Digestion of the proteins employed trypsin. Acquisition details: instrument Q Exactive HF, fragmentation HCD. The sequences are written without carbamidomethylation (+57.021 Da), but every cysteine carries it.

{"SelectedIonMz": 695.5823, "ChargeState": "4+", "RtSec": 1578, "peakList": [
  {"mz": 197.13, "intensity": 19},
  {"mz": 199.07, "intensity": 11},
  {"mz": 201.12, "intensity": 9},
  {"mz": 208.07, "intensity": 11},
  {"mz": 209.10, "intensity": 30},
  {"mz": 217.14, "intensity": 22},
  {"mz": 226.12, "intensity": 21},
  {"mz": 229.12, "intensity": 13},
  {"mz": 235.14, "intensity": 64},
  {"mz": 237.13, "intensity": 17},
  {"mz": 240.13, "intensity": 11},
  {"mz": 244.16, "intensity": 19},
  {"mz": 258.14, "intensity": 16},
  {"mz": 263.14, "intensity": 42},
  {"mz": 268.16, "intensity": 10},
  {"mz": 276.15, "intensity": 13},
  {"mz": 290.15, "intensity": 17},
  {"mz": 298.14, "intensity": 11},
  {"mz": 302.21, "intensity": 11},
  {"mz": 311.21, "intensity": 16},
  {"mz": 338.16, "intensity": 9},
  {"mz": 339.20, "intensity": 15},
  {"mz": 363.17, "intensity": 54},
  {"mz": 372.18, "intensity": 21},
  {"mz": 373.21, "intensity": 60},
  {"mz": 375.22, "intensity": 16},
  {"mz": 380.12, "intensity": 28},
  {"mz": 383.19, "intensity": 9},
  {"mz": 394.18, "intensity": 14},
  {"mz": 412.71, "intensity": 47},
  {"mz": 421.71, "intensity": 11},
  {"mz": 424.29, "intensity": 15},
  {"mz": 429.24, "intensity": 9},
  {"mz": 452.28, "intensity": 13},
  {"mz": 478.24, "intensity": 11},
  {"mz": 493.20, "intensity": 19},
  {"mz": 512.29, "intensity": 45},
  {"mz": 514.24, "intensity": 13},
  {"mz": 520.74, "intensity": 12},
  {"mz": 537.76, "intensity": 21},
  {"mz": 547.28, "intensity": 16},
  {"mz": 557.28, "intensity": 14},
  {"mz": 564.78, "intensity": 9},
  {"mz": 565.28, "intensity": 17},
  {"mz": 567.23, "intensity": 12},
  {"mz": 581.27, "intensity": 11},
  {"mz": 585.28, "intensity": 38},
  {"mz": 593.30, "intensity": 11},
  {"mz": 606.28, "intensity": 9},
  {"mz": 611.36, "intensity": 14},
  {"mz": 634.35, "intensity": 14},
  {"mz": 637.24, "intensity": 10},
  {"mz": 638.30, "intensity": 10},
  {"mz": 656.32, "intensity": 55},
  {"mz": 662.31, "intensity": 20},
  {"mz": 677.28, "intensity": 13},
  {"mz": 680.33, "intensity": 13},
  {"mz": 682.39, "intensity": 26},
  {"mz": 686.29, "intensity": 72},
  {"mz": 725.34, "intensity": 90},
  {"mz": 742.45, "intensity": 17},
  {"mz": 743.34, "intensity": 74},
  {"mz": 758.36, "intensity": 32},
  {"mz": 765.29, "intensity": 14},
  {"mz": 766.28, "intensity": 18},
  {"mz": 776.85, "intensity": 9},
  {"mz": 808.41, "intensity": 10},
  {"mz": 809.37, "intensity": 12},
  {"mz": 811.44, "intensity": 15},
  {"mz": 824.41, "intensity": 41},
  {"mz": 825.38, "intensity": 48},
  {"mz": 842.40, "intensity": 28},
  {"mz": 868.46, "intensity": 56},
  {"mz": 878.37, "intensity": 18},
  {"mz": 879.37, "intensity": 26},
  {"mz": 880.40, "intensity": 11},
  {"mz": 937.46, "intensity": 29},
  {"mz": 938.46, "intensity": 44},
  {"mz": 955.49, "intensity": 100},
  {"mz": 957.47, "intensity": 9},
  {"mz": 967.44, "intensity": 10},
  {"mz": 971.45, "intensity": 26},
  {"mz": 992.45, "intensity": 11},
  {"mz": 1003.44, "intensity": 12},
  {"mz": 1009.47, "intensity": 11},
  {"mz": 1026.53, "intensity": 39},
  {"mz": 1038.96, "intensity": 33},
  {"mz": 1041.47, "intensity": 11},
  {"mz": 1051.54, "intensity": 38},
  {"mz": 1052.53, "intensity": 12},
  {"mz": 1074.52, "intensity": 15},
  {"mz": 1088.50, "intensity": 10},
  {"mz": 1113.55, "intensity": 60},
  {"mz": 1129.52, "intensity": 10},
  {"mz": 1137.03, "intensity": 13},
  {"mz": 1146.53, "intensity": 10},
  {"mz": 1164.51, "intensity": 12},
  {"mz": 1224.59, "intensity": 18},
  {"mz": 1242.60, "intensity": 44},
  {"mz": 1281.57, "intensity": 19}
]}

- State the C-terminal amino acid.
  Lysine, i.e. K.

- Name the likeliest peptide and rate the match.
  * YVMLPVADQDNCVKHYEGSTVPEK	secure

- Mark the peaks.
  a2 at 235.14; y3 at 373.21; b2 at 263.14; y14^2+ at 824.41; y18^2+ at 1038.96; y20^3+ at 758.36; y2-H2O at 258.14; b3 at 394.18; y20^2+ at 1137.03; y2 at 276.15; y17^2+ at 1003.44; y9 at 1009.47; y9-NH3 at 992.45; y10 at 1146.53; b16^2+ at 967.44; y10-NH3 at 1129.52; y19^2+ at 1088.50; y10-H2O^2+ at 564.78

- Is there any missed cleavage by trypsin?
  1 found, after K14.

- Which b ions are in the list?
  b2, b3 and b16.